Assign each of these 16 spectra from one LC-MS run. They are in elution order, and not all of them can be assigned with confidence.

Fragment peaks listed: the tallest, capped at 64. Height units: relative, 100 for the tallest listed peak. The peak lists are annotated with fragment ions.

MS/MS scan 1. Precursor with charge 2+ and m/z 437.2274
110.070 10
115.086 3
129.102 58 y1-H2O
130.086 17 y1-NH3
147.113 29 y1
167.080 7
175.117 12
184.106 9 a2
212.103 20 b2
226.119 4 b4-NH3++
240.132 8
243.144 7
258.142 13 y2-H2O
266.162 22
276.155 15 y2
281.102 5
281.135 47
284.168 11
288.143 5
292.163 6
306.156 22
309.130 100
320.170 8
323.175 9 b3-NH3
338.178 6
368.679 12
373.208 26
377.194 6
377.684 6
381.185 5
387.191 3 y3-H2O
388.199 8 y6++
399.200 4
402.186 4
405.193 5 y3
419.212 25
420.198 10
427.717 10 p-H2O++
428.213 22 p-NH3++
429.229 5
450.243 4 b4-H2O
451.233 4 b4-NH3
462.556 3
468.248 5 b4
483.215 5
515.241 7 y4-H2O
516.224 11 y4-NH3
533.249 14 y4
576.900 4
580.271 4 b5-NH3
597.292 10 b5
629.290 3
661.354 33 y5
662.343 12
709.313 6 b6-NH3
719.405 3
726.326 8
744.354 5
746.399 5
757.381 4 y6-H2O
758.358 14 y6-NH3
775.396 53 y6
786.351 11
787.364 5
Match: PNKQEEK as its M+1 isotope
Probability correct: 0.99
Chemical formula: C36H61N11O14
Backbone bonds with an ion: 6 of 6
Protein: Translation initiation factor IF-2 (infB, B2UQQ3)
Precursor neutral mass: 872.440 Da (M+1 peak)

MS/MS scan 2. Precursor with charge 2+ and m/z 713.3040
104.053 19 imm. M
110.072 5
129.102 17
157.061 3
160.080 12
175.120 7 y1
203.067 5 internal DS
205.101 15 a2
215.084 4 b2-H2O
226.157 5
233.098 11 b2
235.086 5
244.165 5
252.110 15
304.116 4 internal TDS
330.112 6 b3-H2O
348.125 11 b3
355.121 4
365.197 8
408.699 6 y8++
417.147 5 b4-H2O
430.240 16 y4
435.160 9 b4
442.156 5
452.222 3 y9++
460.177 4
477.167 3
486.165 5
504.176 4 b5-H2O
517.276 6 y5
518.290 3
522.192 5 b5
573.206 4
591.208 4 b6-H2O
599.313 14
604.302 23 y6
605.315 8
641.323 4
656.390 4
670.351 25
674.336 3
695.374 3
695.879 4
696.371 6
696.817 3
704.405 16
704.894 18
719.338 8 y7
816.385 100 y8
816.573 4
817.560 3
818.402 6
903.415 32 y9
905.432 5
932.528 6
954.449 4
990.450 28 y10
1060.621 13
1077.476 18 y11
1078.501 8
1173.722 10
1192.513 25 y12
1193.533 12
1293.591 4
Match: MTDSSSPDSSPASR as its M+1 isotope
Probability correct: 0.99
Chemical formula: C54H89N17O26S
Backbone bonds with an ion: 10 of 13
Precursor neutral mass: 1424.593 Da (M+1 peak)

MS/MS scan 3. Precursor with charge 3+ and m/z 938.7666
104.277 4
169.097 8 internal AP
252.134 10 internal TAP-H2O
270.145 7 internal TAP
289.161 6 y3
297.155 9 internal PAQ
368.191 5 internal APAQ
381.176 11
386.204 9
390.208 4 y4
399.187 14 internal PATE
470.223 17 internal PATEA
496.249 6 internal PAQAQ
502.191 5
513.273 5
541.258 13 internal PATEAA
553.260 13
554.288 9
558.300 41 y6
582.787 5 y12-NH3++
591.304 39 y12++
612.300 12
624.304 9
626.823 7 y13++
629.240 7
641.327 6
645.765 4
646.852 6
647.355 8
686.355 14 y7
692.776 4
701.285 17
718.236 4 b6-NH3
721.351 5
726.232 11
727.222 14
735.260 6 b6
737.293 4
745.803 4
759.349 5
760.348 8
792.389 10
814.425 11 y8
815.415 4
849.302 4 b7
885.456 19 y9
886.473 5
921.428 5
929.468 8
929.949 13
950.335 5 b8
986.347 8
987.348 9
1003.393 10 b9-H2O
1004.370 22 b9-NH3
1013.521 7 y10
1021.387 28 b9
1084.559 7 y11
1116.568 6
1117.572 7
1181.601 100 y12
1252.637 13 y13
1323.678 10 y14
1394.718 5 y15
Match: M[+15.9949]NNETENTAPATEAAAPAQAQQPATGGR as its M+1 isotope
Probability correct: 0.99
Chemical formula: C112H181N37O46S
Backbone bonds with an ion: 16 of 27
Protein: Small ribosomal subunit protein uS5 (rpsE, A0A2N8I790)
Precursor neutral mass: 2813.278 Da (M+1 peak)

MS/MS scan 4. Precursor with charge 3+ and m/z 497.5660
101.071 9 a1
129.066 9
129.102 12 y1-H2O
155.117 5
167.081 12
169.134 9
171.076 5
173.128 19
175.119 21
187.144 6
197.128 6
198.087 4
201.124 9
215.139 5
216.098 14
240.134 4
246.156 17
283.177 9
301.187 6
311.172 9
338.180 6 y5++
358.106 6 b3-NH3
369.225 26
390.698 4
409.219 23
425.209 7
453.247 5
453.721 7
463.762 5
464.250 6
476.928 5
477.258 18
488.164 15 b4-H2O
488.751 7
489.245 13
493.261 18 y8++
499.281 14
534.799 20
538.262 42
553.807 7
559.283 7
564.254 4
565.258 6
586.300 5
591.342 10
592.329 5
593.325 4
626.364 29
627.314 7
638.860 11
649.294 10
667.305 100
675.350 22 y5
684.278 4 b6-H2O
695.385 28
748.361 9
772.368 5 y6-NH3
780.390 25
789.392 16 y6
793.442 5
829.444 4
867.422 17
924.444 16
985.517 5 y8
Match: QMDMPVNPC[+71.0371]KEK
Probability correct: 0.35
Alternatives: none of these (confidence 0.65)
Precursor neutral mass: 1489.676 Da

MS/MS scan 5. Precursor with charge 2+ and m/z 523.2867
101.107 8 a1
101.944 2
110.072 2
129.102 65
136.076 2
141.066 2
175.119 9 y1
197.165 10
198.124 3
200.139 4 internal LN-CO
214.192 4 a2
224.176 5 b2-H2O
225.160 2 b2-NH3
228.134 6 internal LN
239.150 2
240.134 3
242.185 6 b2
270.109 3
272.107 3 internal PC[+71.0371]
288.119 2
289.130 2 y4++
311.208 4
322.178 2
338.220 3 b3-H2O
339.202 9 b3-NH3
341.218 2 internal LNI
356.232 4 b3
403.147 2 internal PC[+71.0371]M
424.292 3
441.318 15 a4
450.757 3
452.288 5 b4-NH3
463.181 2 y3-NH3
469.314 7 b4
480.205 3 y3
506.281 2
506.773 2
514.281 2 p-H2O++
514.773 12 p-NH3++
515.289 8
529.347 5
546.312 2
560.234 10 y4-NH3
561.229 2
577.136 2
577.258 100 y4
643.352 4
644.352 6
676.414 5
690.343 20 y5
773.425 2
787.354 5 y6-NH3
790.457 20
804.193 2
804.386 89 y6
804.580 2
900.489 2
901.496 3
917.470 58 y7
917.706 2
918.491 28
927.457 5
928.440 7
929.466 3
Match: KLNIPC[+71.0371]MR
Probability correct: 0.70
Alternatives: none of these (confidence 0.30)
Precursor neutral mass: 1044.559 Da

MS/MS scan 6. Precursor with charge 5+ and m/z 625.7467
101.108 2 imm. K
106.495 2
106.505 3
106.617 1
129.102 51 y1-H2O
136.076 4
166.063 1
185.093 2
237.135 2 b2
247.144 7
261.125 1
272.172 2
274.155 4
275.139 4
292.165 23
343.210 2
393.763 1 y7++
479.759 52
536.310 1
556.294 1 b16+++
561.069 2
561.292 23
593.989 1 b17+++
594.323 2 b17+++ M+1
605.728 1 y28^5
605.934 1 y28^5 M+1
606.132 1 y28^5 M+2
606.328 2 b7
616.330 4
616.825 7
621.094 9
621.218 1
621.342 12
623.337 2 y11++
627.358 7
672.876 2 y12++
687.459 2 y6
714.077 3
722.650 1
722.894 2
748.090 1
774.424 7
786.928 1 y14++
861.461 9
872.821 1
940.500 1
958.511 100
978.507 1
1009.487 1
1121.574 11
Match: VHGGALALTHKSLHEDIVTQDDVSIRIAK as its M+1 isotope
Probability correct: 0.90
Chemical formula: C136H227N41O43
Backbone bonds with an ion: 9 of 28
Protein: Transcriptional regulator, DeoR family (Amuc_0468, B2UNT6)
Precursor neutral mass: 3123.697 Da (M+1 peak)

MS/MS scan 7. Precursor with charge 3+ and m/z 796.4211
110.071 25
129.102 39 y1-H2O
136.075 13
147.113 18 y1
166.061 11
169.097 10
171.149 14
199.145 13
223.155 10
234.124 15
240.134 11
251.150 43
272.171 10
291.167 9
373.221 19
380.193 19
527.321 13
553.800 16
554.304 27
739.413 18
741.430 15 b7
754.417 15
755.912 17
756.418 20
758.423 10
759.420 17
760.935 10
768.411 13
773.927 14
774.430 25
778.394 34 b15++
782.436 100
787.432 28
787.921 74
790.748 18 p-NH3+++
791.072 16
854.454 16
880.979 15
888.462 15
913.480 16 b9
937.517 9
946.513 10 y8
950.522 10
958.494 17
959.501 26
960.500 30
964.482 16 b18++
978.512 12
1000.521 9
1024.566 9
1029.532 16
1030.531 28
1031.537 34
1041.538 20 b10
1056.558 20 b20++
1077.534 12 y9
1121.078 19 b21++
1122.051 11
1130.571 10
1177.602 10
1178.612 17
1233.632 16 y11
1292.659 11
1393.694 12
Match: VRVVTAN[+0.9840]GDQLGVMNTRDALEK
Probability correct: 0.75
Alternatives: none of these (confidence 0.25)
Precursor neutral mass: 2386.241 Da

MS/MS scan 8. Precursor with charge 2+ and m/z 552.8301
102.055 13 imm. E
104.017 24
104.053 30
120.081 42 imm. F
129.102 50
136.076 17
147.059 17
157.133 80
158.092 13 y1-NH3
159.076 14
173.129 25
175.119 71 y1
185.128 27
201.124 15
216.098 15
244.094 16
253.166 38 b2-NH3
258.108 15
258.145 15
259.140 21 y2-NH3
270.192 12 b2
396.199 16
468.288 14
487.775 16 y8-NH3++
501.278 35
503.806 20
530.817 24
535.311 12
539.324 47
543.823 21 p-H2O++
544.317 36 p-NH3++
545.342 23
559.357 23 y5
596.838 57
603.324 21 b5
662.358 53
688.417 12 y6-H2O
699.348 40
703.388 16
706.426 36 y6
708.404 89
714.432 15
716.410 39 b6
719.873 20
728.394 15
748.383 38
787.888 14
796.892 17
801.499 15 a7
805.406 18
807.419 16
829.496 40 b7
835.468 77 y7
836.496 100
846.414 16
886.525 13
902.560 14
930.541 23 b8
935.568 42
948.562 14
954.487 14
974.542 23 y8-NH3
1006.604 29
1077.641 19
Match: LREFGLLTR
Probability correct: 0.99
Chemical formula: C50H85N15O13
Precursor error: +0.5 ppm
Backbone bonds with an ion: 7 of 8
Protein: Small ribosomal subunit protein uS9 (rpsI, B2URH5)
Precursor neutral mass: 1103.646 Da

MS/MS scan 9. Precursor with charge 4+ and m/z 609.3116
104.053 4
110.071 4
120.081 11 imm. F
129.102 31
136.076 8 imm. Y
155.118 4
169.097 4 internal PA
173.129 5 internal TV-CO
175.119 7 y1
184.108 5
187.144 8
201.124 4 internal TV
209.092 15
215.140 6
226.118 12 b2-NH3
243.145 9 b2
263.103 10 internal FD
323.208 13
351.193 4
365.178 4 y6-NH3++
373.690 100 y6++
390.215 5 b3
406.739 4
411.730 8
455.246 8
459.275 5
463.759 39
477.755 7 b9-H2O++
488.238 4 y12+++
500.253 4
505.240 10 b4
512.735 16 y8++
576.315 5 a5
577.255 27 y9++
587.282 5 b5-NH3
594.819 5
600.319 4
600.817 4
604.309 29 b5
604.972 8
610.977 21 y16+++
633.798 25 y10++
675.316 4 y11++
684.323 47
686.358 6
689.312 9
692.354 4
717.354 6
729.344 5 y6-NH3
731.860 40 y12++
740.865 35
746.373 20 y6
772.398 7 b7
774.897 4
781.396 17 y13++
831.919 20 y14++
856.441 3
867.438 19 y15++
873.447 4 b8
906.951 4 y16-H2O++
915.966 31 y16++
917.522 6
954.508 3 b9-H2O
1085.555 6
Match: NKFDVPATVLT[-18.0106]IEYDPNRTCR
Probability correct: 0.50
Alternatives: NKFDVPAT[-18.0106]VLTIEYDPNRTCR (confidence 0.05); none of these (confidence 0.45)
Precursor neutral mass: 2433.217 Da

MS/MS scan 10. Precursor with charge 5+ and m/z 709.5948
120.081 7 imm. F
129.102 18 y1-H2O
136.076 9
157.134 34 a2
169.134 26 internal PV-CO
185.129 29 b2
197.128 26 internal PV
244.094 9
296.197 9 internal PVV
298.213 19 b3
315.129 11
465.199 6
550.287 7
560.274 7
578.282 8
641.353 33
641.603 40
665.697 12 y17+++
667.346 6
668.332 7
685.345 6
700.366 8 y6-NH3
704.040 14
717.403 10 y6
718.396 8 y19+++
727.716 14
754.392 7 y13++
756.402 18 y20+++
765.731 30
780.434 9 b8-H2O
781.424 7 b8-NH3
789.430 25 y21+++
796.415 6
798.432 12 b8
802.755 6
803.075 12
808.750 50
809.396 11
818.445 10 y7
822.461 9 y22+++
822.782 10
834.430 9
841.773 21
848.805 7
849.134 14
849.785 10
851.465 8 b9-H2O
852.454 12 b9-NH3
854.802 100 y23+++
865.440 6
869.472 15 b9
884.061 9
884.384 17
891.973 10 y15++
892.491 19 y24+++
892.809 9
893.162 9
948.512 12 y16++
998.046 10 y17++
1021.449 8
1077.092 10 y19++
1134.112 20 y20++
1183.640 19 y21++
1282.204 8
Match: ALLLGDNTALPVVNGTVLFKAHEHSKTPC[+71.0371]SVIK
Probability correct: 0.35
Alternatives: none of these (confidence 0.65)
Precursor neutral mass: 3542.938 Da

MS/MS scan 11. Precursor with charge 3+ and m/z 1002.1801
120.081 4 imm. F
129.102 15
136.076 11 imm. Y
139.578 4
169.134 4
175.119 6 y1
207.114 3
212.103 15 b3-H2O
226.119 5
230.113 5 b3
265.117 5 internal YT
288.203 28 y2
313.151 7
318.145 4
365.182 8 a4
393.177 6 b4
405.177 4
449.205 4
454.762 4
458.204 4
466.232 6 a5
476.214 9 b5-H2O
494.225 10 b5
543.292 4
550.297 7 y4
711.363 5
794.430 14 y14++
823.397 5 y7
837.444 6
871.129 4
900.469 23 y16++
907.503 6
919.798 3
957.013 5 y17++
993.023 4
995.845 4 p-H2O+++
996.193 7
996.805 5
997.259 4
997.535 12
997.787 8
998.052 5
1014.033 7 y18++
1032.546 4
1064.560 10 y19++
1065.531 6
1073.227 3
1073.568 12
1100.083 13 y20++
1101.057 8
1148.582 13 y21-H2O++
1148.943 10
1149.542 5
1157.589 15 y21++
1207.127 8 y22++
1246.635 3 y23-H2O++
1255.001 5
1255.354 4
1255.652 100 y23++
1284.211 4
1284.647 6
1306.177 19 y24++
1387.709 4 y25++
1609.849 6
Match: ASAYTPVDATNIPDGRILPVEGTDFDLR as its M+1 isotope
Probability correct: 0.99
Chemical formula: C132H207N35O45
Backbone bonds with an ion: 15 of 27
Protein: Aldose 1-epimerase (Amuc_1309, B2URP8)
Precursor neutral mass: 3003.518 Da (M+1 peak)

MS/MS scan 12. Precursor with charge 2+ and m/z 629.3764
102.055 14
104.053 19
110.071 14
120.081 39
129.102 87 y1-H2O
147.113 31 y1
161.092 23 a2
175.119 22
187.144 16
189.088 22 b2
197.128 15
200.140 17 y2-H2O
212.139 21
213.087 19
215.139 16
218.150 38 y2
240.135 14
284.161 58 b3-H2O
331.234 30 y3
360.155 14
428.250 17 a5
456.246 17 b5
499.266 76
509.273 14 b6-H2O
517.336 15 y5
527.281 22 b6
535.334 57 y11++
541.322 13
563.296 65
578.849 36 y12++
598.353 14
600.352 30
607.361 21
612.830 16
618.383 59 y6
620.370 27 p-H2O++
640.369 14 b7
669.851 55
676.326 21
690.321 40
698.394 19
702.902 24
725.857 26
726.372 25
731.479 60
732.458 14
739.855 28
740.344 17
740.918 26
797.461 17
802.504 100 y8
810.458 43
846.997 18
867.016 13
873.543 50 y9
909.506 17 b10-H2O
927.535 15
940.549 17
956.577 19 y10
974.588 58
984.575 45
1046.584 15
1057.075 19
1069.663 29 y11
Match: TSLT[-18.0106]AAITSVLAK
Probability correct: 0.85
Alternatives: none of these (confidence 0.15)
Chemical formula: C56H100N14O18
Precursor error: +3.4 ppm
Backbone bonds with an ion: 11 of 12
Protein: Elongation factor Tu (tuf, B2UQY9)
Precursor neutral mass: 1256.738 Da

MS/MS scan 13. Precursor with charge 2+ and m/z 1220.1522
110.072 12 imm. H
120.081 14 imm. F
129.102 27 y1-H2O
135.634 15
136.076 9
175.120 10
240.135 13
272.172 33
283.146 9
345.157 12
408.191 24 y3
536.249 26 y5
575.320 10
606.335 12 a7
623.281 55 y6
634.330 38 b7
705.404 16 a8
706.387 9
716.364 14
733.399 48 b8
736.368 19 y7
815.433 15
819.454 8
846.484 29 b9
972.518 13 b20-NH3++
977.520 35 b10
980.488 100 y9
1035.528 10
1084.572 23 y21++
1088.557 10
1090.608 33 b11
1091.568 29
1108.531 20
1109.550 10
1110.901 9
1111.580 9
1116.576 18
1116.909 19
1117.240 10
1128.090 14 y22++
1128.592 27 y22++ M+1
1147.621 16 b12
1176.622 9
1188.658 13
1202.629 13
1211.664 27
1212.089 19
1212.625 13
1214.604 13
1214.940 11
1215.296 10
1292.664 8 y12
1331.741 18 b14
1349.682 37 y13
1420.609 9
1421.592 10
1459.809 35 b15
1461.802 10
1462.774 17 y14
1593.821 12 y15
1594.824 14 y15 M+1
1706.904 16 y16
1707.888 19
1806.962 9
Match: AISPAGHVLMLGALQPFISGAC[+71.0371]SK
Probability correct: 0.70
Alternatives: none of these (confidence 0.30)
Precursor neutral mass: 2438.290 Da

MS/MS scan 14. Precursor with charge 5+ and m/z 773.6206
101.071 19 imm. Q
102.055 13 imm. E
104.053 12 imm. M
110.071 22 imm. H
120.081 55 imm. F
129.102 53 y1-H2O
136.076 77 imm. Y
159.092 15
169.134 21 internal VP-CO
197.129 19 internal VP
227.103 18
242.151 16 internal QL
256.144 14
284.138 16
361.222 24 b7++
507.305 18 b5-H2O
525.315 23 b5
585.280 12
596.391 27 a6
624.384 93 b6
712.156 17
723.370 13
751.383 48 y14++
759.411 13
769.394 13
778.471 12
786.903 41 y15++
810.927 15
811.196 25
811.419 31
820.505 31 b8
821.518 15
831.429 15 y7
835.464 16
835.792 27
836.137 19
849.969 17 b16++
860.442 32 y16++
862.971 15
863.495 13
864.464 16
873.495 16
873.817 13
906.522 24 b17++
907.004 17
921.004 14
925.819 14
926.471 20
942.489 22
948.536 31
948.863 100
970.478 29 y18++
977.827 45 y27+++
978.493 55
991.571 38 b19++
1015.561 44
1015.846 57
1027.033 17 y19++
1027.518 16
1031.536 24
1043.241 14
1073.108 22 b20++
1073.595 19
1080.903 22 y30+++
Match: RLPASVPVLGVC[+71.0371]LGHQLLGYFAGAEVSRAPYVMHGK
Probability correct: 0.35
Alternatives: none of these (confidence 0.65)
Precursor neutral mass: 3863.067 Da

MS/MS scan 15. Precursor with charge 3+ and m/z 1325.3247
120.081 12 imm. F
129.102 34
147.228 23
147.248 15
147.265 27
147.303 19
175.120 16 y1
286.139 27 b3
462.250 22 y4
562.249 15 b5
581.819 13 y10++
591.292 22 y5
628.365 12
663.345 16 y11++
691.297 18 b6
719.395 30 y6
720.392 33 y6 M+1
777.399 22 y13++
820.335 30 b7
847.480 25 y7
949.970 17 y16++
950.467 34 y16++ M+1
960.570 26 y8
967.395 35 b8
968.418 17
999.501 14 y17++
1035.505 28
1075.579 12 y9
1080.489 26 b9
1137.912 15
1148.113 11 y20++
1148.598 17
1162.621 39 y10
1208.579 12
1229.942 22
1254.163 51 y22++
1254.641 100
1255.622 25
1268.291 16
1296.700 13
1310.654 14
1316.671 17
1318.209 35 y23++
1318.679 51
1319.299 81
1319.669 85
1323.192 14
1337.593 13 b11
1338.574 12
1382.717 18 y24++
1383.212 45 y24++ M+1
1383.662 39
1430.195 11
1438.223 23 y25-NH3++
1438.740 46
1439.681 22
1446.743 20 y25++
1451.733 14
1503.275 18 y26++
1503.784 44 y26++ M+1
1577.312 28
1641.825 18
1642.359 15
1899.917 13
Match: GLDFEEEFLQEKPDILAVTEDDLYSDIKKELCAR as its M+2 isotope
Probability correct: 0.70
Alternatives: GLDFEEEFLQ[+0.9840]EKPDILAVTEDDLYSDIKKELCAR as its M+1 isotope (confidence 0.25)
Protein: Cytidyltransferase-related domain protein (Amuc_1591, B2ULM4)
Precursor neutral mass: 3972.952 Da (M+2 peak)

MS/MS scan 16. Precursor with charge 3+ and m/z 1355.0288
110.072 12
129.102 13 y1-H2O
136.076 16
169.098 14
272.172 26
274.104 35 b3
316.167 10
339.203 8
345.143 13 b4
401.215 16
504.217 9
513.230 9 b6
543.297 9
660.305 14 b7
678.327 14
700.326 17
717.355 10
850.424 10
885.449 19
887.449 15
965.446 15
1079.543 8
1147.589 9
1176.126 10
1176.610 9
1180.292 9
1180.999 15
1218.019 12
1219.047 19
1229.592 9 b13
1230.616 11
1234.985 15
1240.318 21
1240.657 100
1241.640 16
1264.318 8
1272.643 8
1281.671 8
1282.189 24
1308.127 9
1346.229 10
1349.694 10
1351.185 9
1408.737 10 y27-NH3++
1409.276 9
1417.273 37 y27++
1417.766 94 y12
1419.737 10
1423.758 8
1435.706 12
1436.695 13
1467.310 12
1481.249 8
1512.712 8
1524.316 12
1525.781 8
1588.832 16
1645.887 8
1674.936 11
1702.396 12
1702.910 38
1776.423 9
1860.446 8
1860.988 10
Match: SDAAPAFGGIENVPTTAITMGVATIMGAREVALMAWGEKK as its M+1 isotope
Probability correct: 0.45
Alternatives: SDAAPAFGGIEN[+0.9840]VPTTAITMGVATIMGAREVALMAWGEKK (confidence 0.15); none of these (confidence 0.40)
Precursor neutral mass: 4062.065 Da (M+1 peak)

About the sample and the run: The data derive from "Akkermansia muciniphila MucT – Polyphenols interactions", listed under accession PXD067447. The sample was prepared from Akkermansia muciniphila ATCC BAA-835. Sample details: strain: MucT (ATCC BAA-835); material: cells; medium: basal medium; treatment: vehicle control; time: 12 h. The protein sample was treated with trypsin for digestion. These are HCD spectra acquired on Orbitrap Exploris 480.